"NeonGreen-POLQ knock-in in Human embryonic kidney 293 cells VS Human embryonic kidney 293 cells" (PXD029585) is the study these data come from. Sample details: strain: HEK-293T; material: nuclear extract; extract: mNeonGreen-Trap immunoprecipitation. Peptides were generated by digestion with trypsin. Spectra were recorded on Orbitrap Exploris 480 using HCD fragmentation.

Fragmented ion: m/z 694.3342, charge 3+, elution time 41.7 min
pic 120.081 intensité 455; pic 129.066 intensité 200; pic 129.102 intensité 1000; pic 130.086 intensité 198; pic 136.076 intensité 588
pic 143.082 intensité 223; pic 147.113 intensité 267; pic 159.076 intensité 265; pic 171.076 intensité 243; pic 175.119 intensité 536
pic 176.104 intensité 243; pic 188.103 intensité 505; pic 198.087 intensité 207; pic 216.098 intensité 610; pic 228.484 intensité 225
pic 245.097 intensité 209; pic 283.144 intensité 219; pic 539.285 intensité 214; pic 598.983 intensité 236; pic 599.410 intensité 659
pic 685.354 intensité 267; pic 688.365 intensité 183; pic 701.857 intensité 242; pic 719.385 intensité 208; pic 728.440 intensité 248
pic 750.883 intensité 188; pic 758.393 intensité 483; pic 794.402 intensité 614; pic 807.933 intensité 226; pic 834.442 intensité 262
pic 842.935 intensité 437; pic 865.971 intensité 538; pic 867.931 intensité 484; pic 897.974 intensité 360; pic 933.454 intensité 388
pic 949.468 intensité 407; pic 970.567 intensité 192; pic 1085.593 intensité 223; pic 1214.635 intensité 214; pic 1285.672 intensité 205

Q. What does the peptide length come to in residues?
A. The peptide has 18 residues.

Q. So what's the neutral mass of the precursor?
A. Applying (m/z − 1.00728) × 3 yields 2079.981 Da.

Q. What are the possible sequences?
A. NTMFSSQAEDELEPARKK
How sure: near certain, 99%

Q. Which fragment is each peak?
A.
imm F	120.081
y1-H2O	129.102
y1-NH3	130.086
y1	147.113
a2	188.103
b2-H2O	198.087
b2	216.098
y6	728.440
y13(2+)	750.883
y14(2+)	794.402
y15(2+)	867.931
y16(2+)	933.454
y8	970.567
y9	1085.593
y10	1214.635
y11	1285.672